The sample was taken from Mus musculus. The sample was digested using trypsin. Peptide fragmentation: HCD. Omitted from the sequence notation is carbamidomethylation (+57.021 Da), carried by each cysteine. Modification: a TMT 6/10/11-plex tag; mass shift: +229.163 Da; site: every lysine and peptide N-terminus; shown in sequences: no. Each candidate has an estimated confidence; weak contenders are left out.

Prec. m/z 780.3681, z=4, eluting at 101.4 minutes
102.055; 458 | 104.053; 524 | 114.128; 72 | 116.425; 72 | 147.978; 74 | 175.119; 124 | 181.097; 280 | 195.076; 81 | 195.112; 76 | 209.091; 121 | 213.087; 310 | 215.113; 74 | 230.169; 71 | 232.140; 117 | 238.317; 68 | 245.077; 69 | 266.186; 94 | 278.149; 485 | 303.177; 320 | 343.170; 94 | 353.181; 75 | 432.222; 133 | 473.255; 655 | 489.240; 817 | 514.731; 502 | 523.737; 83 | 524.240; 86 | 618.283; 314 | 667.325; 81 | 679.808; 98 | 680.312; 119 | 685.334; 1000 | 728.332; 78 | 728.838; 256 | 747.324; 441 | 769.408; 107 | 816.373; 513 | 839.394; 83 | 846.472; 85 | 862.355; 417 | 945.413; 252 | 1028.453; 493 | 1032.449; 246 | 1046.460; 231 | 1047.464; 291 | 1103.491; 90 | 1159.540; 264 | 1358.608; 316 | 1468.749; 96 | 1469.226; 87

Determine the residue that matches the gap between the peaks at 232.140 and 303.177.
The observed gap, 71.037, agrees with the residue mass of alanine (A), 71.037.

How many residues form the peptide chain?
It has 28 residues.

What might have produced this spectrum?
GGEPDMETLILT[Phospho]PPPGTAGLDEEGEAGR
Assignment confidence: 0.99

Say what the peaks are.
102.055: imm. E, 104.053: imm. M, 175.119: y1, 195.112: int(PP), 213.087: int(PD), 215.113: y2-NH3, 230.169: whole tag, 232.140: y2, 245.077: int(DE), 303.177: y3, 353.181: int(PPGT), 432.222: y4, 473.255: b3, 489.240: y5, 618.283: y6, 667.325: b5-H2O, 679.808: y14++, 680.312: y14++ isotope, 685.334: b5, 728.332: y15++, 747.324: y7, 816.373: b6, 862.355: y8, 945.413: b7, 1028.453: b8-H2O, 1032.449: y10, 1046.460: b8, 1047.464: b8 isotope, 1103.491: y11, 1159.540: b9, 1358.608: y14, 1468.749: b12-H3PO4

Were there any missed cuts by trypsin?
No, none.

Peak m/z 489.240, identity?
The peak at m/z 489.240 is the ion y5, which here means the last 5 residues (GEAGR), charge 1+.

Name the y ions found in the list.
y1, y2, y3, y4, y5, y6, y7, y8, y10, y11, y14 and y15.